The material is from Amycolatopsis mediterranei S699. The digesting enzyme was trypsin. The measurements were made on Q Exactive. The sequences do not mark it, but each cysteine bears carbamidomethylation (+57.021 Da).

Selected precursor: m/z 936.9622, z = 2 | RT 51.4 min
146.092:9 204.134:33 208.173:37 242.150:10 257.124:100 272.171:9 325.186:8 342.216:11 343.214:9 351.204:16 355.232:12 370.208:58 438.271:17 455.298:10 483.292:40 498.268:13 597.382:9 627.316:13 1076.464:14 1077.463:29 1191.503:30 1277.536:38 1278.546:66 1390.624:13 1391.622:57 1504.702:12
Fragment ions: 204.134 y2 +GK, 351.204 y3 +F, 498.268 y4 +F, 627.316 y5 +E, 1076.464 y10, 1277.536 y12 +SN, 1390.624 y13 +L, 257.124 b3 +GAQ, 370.208 b4 +L, 483.292 b5 +L, 1504.702 b15-H2O, 455.298 a5, 242.150 int. QL, 355.232 int. QLL
Rank 1: GAQLLLSNGGGYDEFFGK
Confidence: very strong, 99%
Next best: nothing close
Modified residues: none
Molecular formula: C85H125N21O27
Calculated mass: 1871.9054 Da
Share of listed intensity explained: 57%
Bond coverage: 9 of 17
Source protein: Metal ABC transporter periplasmic protein (RAM_44635, A0A9R0UDR5)
Order not fixed by the main ion series: G1-Q3, S7-N8, G9-D13, G17-K18